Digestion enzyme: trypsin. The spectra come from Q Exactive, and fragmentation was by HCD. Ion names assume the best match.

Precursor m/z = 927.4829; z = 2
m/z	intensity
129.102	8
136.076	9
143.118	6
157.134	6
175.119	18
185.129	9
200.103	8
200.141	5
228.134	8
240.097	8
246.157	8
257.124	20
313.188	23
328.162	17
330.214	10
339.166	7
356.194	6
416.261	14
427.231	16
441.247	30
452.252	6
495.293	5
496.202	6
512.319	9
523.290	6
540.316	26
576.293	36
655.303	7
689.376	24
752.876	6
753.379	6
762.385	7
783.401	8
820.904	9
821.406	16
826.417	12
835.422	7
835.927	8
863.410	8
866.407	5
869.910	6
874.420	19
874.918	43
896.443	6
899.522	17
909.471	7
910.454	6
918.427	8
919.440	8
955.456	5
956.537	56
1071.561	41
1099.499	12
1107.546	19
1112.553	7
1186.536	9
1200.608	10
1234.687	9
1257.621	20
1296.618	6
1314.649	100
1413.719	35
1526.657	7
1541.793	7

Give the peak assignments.
1314.649 → y13
956.537 → y9
1071.561 → y10
576.293 → y5
1413.719 → y14
441.247 → b4
540.316 → b5
689.376 → y6
313.188 → b3
257.124 → int QQ
1257.621 → y12
175.119 → y1
899.522 → y8
328.162 → int AQQ
427.231 → int AQQV
416.261 → y4
826.417 → y16-H2O++
1200.608 → y11
185.129 → b2
512.319 → a5
246.157 → y2
835.927 → y16++ isotope
783.401 → b8
228.134 → int QV
200.103 → int AQ
835.422 → y16++
762.385 → y15-H2O++
523.290 → b5-NH3
356.194 → int QQV
157.134 → a2
955.456 → b10
200.141 → int QV-CO

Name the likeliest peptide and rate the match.
- IAQQVGGEN(+0.98)GPIIC(+57.02)GLAR | 0.99

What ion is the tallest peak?
What appears at m/z 1314.649 is y13, namely the last 13 residues (GGENGPIICGLAR), charge 1+.

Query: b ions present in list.
b2, b3, b4, b5, b8 and b10.

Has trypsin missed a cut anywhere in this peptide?
Zero missed sites.